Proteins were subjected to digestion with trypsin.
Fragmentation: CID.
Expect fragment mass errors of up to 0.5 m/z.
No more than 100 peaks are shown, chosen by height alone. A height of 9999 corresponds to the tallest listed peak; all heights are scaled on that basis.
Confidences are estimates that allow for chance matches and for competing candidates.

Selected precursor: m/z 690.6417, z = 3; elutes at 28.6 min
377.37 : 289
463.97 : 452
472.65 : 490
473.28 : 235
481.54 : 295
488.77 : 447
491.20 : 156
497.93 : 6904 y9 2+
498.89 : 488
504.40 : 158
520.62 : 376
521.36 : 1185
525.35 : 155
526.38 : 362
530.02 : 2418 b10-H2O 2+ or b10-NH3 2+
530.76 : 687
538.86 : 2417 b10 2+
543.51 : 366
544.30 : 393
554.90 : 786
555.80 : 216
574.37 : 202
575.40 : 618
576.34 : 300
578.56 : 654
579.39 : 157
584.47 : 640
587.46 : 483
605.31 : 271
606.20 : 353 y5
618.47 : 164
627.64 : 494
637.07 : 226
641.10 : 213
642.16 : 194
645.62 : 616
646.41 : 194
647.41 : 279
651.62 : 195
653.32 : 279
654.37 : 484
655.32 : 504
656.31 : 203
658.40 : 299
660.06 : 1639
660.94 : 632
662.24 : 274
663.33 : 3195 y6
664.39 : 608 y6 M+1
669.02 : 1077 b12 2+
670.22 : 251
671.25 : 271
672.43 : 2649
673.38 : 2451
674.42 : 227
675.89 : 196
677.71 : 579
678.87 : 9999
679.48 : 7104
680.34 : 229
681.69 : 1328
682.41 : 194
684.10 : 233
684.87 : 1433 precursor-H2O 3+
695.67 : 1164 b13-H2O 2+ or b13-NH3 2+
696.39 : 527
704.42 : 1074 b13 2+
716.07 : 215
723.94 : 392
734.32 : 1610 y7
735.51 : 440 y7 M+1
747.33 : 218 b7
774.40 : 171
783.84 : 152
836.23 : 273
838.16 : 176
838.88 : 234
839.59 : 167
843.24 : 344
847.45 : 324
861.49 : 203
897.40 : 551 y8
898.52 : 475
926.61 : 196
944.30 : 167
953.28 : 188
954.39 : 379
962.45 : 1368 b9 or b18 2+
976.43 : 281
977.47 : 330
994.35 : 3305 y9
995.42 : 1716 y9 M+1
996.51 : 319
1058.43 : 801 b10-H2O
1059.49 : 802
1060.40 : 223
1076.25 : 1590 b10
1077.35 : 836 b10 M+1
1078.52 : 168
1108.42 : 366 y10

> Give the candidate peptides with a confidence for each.
1. EGDKDMANTNPYAGTQTEK (99%)

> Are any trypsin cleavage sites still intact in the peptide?
No cut occurred after K4, so the count is 1.

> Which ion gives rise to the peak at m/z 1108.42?
The peak at m/z 1108.42 is the ion y10, which here means the last 10 residues (NPYAGTQTEK), charge 1+.

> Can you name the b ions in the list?
b7, b10, b12 and b13.